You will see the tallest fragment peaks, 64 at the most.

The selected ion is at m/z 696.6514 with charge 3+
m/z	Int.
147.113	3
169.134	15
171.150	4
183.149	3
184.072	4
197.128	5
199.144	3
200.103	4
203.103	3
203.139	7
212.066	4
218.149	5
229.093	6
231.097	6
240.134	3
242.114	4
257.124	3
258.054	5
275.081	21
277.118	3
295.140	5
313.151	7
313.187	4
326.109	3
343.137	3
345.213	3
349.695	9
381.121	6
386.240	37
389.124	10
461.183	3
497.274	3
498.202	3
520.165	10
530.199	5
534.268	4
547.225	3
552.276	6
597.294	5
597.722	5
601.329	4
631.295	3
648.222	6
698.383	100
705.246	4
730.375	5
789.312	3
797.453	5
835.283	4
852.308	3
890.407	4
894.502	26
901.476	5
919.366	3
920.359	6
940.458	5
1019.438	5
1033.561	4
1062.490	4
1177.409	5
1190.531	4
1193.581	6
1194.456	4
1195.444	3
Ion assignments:
  147.113 y1
  218.149 y2
  386.240 y4
  601.329 y6
  698.383 y7
  349.695 y7(2+)
  797.453 y8
  894.502 y9
  275.081 b2
  389.124 b3
  520.165 b4
  648.222 b5
  705.246 b6
  852.308 b7
  497.274 y5-17
  258.054 b2-17
  835.283 b7-17
  1177.409 b10-17
  169.134 internal PV-28
  197.128 internal PV
  229.093 internal NN
  240.134 internal PAA
  295.140 internal PSQ-18
  313.151 internal PSQ
  343.137 internal NNN
  552.276 internal PSQPAA
Likeliest peptide: NC[+57.0215]NMQGFNNNPVPSQPAAK (prob. 0.99)
PTMs: carbamidomethylation on C2 | Calculated monoisotopic mass: 2086.9313 Da | Precursor mass error: +0.5 ppm | Share of listed intensity explained: 66% | Bonds covered: 13 of 18 | Protein: Fibrinogen C-terminal domain-containing protein (NEMVEDRAFT_v1g248548, A7T1U4) | Residues: 528-546

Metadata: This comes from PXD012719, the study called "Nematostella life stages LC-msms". Source organism: Nematostella vectensis. The peptides come from proteins digested with trypsin. Run on Q Exactive, fragmented with HCD.